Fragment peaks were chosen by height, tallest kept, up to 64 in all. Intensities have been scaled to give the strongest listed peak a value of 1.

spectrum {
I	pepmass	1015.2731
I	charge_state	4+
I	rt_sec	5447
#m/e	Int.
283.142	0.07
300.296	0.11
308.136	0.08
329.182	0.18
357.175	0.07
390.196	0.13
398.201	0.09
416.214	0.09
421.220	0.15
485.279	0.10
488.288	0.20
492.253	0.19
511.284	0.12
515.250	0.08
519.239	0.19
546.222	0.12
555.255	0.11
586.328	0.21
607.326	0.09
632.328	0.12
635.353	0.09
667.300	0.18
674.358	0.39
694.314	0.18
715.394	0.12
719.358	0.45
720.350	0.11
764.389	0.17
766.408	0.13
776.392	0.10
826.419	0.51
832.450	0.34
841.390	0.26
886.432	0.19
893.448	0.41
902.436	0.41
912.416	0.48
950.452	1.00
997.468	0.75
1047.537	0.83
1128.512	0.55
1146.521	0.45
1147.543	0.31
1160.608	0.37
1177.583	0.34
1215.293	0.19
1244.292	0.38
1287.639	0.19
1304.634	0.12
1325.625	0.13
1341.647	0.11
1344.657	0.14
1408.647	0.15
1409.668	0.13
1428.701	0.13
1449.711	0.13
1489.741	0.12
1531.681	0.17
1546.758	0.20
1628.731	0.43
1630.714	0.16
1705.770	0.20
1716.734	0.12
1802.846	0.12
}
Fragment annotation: 390.196: y3 +DQK | 519.239: y4 +E | 632.328: y5 +L | 719.358: y6 +S | 832.450: y7 +L | 1047.537: y9 +SQ | 1160.608: y10 +L | 329.182: b3 +SLQ | 416.214: b4 +S | 1449.711: b27++ | 1304.634: b36+++ | 398.201: b4-H2O | 511.284: b5-H2O
Possible peptides:
1) SLQSLEASLHAMESTRESLKAELGTDLLSQLSLEDQK (very likely, 90%)
Monoisotopic mass: 4057.0525 Da; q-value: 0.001; Source protein: Structural maintenance of chromosomes protein 3 (Smc3, Q9CW03); Position in protein: 759-795; Species: Mus musculus

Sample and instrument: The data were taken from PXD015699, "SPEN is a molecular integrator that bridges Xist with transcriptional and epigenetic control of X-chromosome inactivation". The sample material stems from Mus musculus. Nuclear extracts from 50 million cells, sonication and Benzonase digestion, overnight GFP-trap magnetic agarose immunoprecipitation, five washes. Recorded for this sample: material: nuclear extract; extract: GFP-trap immunoprecipitate. Cleaved with trypsin. Acquisition details: instrument Q Exactive HF-X, fragmentation HCD.